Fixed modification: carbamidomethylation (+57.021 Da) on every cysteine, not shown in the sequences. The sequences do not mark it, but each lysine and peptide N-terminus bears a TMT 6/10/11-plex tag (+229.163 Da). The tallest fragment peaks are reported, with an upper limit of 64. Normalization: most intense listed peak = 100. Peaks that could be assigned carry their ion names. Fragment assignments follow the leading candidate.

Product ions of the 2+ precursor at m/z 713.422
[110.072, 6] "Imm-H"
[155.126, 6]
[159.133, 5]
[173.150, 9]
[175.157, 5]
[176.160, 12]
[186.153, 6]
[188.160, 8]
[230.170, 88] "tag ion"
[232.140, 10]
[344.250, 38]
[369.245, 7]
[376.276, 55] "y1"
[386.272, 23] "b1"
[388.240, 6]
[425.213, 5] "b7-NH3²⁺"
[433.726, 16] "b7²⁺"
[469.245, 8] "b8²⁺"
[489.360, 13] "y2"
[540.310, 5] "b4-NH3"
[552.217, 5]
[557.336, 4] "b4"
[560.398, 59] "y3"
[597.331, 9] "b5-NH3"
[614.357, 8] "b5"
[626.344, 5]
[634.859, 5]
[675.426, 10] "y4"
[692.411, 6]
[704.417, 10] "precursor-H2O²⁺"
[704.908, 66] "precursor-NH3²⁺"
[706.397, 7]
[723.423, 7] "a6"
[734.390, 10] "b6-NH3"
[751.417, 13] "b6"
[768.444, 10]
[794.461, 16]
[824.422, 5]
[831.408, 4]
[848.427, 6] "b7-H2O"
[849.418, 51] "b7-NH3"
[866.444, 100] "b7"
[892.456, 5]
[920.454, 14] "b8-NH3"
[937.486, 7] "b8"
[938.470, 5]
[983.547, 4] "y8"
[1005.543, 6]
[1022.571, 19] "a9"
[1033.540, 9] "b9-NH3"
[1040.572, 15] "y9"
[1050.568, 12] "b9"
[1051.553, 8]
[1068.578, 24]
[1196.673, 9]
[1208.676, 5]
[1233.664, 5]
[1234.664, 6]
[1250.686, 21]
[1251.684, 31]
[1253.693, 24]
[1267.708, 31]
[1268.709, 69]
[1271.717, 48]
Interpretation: RGGGGHDALK (confident)
Molecular formula: C55[13C]8H106N18[15N]2O17; Matched intensity: 58%; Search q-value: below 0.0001; Precursor neutral mass: 1424.829 Da

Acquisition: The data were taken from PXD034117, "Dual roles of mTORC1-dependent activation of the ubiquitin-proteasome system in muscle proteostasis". This sample is of Mus musculus origin. Sample details: material: skeletal muscle. Enzyme used for proteolysis: trypsin. The mass spectrometer used for acquisition was Q Exactive HF.